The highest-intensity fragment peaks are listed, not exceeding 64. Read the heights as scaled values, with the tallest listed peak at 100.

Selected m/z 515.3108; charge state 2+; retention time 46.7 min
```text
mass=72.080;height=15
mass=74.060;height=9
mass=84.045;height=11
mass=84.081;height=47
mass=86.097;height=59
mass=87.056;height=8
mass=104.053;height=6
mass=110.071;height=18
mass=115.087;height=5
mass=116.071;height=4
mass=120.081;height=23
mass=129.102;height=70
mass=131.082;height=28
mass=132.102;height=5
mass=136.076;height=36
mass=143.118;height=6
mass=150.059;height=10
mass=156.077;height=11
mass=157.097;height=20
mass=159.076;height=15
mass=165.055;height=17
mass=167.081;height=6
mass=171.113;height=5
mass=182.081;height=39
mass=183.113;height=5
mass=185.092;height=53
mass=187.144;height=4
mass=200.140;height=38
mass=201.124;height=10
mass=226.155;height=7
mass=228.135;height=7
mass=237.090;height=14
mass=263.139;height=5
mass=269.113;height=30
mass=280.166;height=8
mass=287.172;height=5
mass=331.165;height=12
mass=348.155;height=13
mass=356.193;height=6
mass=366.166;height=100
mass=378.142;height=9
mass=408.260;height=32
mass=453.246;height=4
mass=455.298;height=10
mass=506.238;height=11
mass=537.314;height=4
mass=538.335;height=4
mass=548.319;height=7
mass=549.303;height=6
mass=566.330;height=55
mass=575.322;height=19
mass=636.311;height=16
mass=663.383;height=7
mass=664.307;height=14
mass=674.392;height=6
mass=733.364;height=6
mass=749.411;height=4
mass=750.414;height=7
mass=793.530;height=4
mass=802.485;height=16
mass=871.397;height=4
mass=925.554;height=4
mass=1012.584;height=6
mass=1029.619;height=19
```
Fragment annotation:
- 150.059: y1 +M
- 237.090: y2 +S
- 575.322: y5 +PKI
- 674.392: y6 +V
- 802.485: y7 +K
- 228.135: b2 +NI
- 455.298: b4 +KV
- 793.530: b7 +PKI
- 87.056: a1
- 200.140: a2
- 1029.619: prec
- 72.080: imm V
- 84.081: imm K-NH3
- 86.097: imm L/I
- 104.053: imm M
Proposed peptides:
1) NIKVPKISM 99%
Share of listed intensity explained: 26%
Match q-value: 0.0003
Protein match: Neuroblast differentiation-associated protein AHNAK (AHNAK, Q09666)
Residues: 812-820
Residues the ladder does not order: N1-I2, P5-I7

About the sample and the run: The study covers Homo sapiens and Human immunodeficiency virus 1. Conditions of this sample: strain: CD4.221-C*12:02; material: B lymphoblastoid cells; treatment: HIV-1 NL4-3 PolV472A infection; genotype: virus Pol V472A mutant; time: 3 days post infection; extract: HLA class I peptides (W6/32 immunoprecipitation); fraction: even fraction pool. No protease digestion was performed before the peptides were measured. Tandem mass spectra were obtained on Q Exactive HF.